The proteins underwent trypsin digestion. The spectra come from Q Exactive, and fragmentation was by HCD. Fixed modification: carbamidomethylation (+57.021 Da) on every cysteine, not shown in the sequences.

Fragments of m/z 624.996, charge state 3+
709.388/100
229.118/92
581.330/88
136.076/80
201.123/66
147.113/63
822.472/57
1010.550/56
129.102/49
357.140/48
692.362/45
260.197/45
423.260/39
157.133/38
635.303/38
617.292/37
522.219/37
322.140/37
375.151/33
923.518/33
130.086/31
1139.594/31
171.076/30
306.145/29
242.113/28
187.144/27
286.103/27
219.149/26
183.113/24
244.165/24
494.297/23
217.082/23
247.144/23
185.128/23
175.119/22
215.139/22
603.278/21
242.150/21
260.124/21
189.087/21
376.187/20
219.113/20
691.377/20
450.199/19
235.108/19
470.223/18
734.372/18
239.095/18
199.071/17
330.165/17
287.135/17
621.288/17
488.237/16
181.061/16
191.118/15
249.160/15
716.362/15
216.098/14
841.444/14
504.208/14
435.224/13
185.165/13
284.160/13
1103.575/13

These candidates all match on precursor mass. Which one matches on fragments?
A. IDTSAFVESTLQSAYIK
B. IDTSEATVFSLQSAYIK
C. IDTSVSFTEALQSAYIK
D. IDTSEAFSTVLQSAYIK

The answer is IDTSAFVESTLQSAYIK, option A.

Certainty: very strong
Identified fragments:
mz,ion
709.388,y6
229.118,b2
581.330,y5
136.076,immonium Y
201.123,a2
147.113,y1
822.472,y7
1010.550,y9
129.102,y1-H2O
692.362,y6-NH3
260.197,y2
423.260,y3
635.303,b6
617.292,b6-H2O
322.140,int(SAY)
375.151,int(DTSA)
923.518,y8
130.086,y1-NH3
1139.594,y10
171.076,int(TS-H2O)
306.145,int(SAF)
242.113,int(TSA-H2O)
187.144,int(TL-CO)
219.149,int(FV-CO)
494.297,y4
217.082,int(DT)
247.144,int(FV)
215.139,int(TL)
242.150,int(LQ)
260.124,int(TSA)
189.087,int(TS)
376.187,int(FVE)
219.113,int(AF)
691.377,y6-H2O
450.199,int(QSAY)
235.108,int(AY)
470.223,b5-H2O
734.372,b7
199.071,int(DT-H2O)
330.165,b3
287.135,int(QSA)
488.237,b5
191.118,int(AF-CO)
716.362,b7-H2O
216.098,int(QS)
435.224,int(SAYI)